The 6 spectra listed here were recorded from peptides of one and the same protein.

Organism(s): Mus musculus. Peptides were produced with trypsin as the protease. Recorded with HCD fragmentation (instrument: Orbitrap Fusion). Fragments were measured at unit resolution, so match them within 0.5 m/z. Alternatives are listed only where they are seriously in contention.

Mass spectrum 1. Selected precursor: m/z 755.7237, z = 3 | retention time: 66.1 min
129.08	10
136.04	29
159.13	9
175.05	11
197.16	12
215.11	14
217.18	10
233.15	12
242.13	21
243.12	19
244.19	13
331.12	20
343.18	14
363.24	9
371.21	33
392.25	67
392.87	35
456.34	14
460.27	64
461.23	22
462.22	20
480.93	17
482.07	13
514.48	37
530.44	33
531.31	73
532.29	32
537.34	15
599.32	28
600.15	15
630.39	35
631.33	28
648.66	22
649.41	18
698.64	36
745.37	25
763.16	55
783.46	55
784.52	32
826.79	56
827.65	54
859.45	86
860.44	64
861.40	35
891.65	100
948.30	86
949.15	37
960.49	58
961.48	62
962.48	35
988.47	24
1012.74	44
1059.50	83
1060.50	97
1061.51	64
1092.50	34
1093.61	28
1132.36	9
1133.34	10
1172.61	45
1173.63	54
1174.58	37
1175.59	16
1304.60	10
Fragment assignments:
| m/z | ion |
|---|---|
| 175.05 | y1 |
| 197.16 | y3++ |
| 530.44 | y4 |
| 783.46 | y6 |
| 392.25 | y6++ |
| 514.48 | y8++ |
| 599.32 | y10++ |
| 648.66 | y11++ |
| 698.64 | y12++ |
| 763.16 | y13++ |
| 826.79 | y14++ |
| 891.65 | y15++ |
| 948.30 | y16++ |
| 1012.74 | y17++ |
| 129.08 | b2 |
| 242.13 | b3 |
| 371.21 | b4 |
| 343.18 | a4 |
| 456.34 | a5 |
| 784.52 | y6 13C |
Match: AGLELEQEVVGLEDPRHFAR 0.99

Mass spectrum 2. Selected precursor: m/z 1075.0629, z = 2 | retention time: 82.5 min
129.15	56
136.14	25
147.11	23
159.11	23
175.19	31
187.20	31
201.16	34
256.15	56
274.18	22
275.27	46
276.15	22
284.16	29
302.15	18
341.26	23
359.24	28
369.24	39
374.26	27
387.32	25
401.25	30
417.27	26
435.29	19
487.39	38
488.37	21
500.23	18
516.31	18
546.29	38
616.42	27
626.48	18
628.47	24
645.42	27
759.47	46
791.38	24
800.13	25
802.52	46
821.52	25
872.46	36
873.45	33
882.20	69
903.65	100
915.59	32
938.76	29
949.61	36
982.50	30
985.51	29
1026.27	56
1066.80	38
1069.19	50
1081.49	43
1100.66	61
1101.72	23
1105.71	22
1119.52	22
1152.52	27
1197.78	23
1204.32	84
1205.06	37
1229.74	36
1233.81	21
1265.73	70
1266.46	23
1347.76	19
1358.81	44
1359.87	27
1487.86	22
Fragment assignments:
| m/z | ion |
|---|---|
| 147.11 | y1 |
| 275.27 | y2 |
| 374.26 | y3 |
| 487.39 | y4 |
| 616.42 | y5 |
| 802.52 | y6 |
| 915.59 | y7 |
| 1100.66 | y9 |
| 1229.74 | y10 |
| 1358.81 | y11 |
| 1487.86 | y12 |
| 882.20 | y14++ |
| 938.76 | y15++ |
| 982.50 | y16++ |
| 187.20 | b2 |
| 274.18 | b3 |
| 387.32 | b4 |
| 791.38 | b7 |
| 1347.76 | b12 |
| 129.15 | y1-H2O |
| 256.15 | b3-H2O |
| 369.24 | b4-H2O |
| 516.31 | b5-H2O |
| 645.42 | b6-NH3 |
| 359.24 | a4 |
| 1101.72 | y9 13C |
| 1359.87 | y11 13C |
Match: VSSIFQEEEGQIWELVKK 0.99

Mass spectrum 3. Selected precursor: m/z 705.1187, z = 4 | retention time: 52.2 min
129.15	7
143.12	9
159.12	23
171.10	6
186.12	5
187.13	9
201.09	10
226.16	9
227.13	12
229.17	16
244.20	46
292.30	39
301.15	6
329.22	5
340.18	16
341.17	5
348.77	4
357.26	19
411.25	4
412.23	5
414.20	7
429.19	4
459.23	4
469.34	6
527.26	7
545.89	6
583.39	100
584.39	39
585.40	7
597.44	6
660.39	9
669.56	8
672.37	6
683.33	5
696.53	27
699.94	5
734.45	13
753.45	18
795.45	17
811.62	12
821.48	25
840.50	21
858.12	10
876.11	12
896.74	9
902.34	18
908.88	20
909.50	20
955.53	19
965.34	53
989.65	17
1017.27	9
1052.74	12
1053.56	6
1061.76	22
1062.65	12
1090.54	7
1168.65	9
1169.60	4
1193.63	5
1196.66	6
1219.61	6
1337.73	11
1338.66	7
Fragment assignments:
| m/z | ion |
|---|---|
| 244.20 | y2 |
| 357.26 | y3 |
| 583.39 | y5 |
| 292.30 | y5++ |
| 696.53 | y6 |
| 348.77 | y6++ |
| 753.45 | y7 |
| 840.50 | y8 |
| 955.53 | y9 |
| 876.11 | y17++ |
| 1017.27 | y20++ |
| 902.34 | y26+++ |
| 229.17 | b2 |
| 414.20 | b4 |
| 527.26 | b5 |
| 989.65 | b19++ |
| 660.39 | b19+++ |
| 1061.76 | b21++ |
| 129.15 | y1-H2O |
| 226.16 | y2-H2O |
| 227.13 | y2-NH3 |
| 469.34 | y4-NH3 |
| 1193.63 | y23-H2O++ |
| 1052.74 | b21-H2O++ |
| 201.09 | a2 |
| 329.22 | a3 |
| 1168.65 | a11 |
| 340.18 | b3-NH3 or y3-NH3 |
| 811.62 | y16++ or b15++ |
| 821.48 | y24+++ or b24+++ |
| 584.39 | y5 13C |
Match: IDQGLEEPGKEPKEAGALDSGIPELPK 0.99

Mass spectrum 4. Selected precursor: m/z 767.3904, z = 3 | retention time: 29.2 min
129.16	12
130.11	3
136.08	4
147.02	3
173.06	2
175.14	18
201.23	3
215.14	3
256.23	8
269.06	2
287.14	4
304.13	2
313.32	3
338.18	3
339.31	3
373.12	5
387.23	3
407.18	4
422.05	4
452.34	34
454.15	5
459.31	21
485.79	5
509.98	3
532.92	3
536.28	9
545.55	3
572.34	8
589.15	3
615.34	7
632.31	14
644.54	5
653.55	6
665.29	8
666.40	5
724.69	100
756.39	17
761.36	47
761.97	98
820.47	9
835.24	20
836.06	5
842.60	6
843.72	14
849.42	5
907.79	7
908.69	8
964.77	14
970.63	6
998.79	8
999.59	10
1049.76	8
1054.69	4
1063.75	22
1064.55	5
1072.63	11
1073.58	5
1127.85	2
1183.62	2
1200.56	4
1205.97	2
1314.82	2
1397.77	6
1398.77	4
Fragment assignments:
| m/z | ion |
|---|---|
| 175.14 | y1 |
| 304.13 | y2 |
| 632.31 | y5 |
| 452.34 | y7++ |
| 509.98 | y8++ |
| 843.72 | y14++ |
| 964.77 | y16++ |
| 724.69 | y18+++ |
| 373.12 | b3 |
| 842.60 | b7 |
| 970.63 | b8 |
| 485.79 | b8++ |
| 1397.77 | b12 |
| 835.24 | b14++ |
| 998.79 | b17++ |
| 1063.75 | b18++ |
| 287.14 | y2-NH3 |
| 1072.63 | y9-NH3 |
| 536.28 | y9-H2O++ |
| 1200.56 | y10-NH3 |
| 761.36 | p-H2O+++ |
| 1073.58 | y9-NH3 13C |
| 1398.77 | b12 13C |
Match: ESRLEVQQLQADRDSLQER 0.99

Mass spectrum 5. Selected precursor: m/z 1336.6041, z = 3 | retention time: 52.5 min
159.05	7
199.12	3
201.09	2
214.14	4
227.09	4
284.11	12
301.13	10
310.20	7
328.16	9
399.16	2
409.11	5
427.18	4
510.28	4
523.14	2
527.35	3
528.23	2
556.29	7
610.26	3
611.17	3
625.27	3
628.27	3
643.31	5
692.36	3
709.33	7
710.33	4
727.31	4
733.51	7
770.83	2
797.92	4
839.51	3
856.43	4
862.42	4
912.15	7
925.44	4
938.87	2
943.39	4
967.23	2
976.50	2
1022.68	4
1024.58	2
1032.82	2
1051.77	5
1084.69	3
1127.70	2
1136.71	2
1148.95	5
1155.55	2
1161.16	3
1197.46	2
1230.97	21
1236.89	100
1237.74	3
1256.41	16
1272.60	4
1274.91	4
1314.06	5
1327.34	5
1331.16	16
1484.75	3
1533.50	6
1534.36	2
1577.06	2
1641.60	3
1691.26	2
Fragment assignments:
| m/z | ion |
|---|---|
| 733.51 | y12++ |
| 797.92 | y13++ |
| 862.42 | y14++ |
| 976.50 | y16++ |
| 1256.41 | y21++ |
| 1484.75 | y26++ |
| 1533.50 | y27++ |
| 1236.89 | y33+++ |
| 301.13 | b2 |
| 527.35 | b4 |
| 628.27 | b5 |
| 727.31 | b6 |
| 856.43 | b7 |
| 943.39 | b8 |
| 284.11 | b2-NH3 |
| 610.26 | b5-H2O |
| 611.17 | b5-NH3 |
| 709.33 | b6-H2O |
| 925.44 | b8-H2O |
| 1230.97 | y33-H2O+++ or y33-NH3+++ |
Match: WNPETVESPGGVEDSQQCLEVEEGPEREQHQESLR 0.99

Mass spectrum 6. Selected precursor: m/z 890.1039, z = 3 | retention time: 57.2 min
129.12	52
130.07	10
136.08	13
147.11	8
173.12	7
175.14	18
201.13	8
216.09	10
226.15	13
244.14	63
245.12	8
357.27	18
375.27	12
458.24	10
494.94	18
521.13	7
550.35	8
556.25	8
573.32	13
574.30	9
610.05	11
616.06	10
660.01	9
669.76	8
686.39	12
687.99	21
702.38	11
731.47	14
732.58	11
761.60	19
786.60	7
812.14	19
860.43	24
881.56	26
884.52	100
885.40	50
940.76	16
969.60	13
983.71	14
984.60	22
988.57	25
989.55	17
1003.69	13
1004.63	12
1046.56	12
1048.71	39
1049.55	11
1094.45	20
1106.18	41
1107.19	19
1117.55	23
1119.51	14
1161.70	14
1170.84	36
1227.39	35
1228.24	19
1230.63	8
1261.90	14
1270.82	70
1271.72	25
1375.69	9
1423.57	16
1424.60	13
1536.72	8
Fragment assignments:
| m/z | ion |
|---|---|
| 175.14 | y1 |
| 375.27 | y3 |
| 731.47 | y6 |
| 860.43 | y7 |
| 988.57 | y8 |
| 494.94 | y8++ |
| 1117.55 | y9 |
| 1230.63 | y10 |
| 616.06 | y10++ |
| 687.99 | y12++ |
| 761.60 | y13++ |
| 812.14 | y14++ |
| 940.76 | y16++ |
| 1048.71 | y18++ |
| 1106.18 | y19++ |
| 1170.84 | y20++ |
| 1227.39 | y21++ |
| 1270.82 | y22++ |
| 216.09 | b2 |
| 458.24 | b4 |
| 573.32 | b5 |
| 702.38 | b6 |
| 1046.56 | b9 |
| 969.60 | b17++ |
| 357.27 | y3-H2O |
| 550.35 | y9-H2O++ |
| 1161.70 | y20-H2O++ |
| 556.25 | b5-NH3 |
| 1119.51 | a10 |
| 884.52 | p-H2O+++ |
| 989.55 | y8 13C |
Match: KSLEDESQETFGSLEKENLESLR 0.99

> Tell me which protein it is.
Nestin (Nes, Q6P5H2).